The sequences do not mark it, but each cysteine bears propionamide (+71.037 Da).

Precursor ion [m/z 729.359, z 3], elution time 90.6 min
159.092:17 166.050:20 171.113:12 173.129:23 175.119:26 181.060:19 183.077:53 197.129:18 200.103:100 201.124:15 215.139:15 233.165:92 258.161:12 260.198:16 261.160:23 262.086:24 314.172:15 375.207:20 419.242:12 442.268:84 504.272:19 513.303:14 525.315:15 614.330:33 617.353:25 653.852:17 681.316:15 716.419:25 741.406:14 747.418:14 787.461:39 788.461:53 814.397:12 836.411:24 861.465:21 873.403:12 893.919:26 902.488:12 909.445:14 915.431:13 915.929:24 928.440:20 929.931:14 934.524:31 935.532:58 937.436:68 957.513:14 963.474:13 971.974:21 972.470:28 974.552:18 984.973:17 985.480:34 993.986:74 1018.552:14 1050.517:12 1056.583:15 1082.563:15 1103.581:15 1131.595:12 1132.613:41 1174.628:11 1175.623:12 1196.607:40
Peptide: AQLSDYSDIVTTLDLAPPTK + a calcium ion in place of two protons (+37.947 Da) (site open)
Estimated confidence: weak
Alternative assignments: nothing close
Peak assignments: y4 (442.268), y5 +A (513.303), y7 +DL (741.406), y10 +TTL (1056.583), y15++ (836.411), y16++ +D (893.919), y17++ +S (937.436), y18++ +L (993.986), b2 +AQ (200.103), y8-NH3++ (419.242), y17-H2O++ (928.440), y18-H2O++ (984.973), y18-NH3++ (985.480), b2-NH3 (183.077)

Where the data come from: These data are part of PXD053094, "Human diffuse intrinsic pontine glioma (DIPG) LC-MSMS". Species of origin: Homo sapiens. The sample: material: anti-Flag immunoprecipitate from whole-cell lysate; extract: Flag affinity pull-down, SDS-PAGE gel bands. The peptides result from digestion with trypsin. Spectra were recorded on Q Exactive HF using HCD fragmentation.